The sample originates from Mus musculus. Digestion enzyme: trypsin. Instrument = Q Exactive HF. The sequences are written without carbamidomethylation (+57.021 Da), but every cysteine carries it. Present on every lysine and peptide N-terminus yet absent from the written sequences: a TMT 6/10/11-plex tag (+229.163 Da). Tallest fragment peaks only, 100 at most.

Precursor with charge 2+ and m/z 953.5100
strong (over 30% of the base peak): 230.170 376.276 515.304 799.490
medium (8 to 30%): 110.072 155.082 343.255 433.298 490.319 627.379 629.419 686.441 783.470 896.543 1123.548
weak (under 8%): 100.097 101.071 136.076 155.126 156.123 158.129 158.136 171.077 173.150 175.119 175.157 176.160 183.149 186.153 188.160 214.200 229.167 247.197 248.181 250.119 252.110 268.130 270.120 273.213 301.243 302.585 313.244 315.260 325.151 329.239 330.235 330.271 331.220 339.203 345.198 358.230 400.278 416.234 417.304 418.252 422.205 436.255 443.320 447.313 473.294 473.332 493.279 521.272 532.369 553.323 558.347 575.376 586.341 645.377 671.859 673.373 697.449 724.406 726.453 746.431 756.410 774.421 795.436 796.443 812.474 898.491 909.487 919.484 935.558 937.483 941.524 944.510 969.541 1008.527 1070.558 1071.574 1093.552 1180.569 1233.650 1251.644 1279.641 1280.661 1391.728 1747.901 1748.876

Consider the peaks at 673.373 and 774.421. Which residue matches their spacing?
Spacing 101.048 -> threonine (T), residue mass 101.048.

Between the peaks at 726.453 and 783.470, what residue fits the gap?
The spacing comes out at 57.017. That corresponds to glycine (G), residue mass 57.021.

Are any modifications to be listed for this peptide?
The answer is no.

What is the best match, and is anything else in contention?
LGDASTYADGVHNK [0.99]

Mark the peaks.
imm(H) 110.07, imm(Y) 136.08, whole tag 230.17, a1 315.26, b1 343.26, y1 376.28, b2 400.28, y2-NH3 473.29, y2 490.32, b3 515.30, a4 558.35, b4 586.34, y3 627.38, a5 645.38, b5 673.37, y4 726.45, a6 746.43, b6-H2O 756.41, b6 774.42, y5 783.47, y6 898.49, a7 909.49, b7 937.48, precursor-H2O++ 944.51, y7 969.54, b8 1008.53, b9 1123.55, b10 1180.57, y9 1233.65, a11 1251.64, b11 1279.64

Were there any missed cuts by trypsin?
Zero.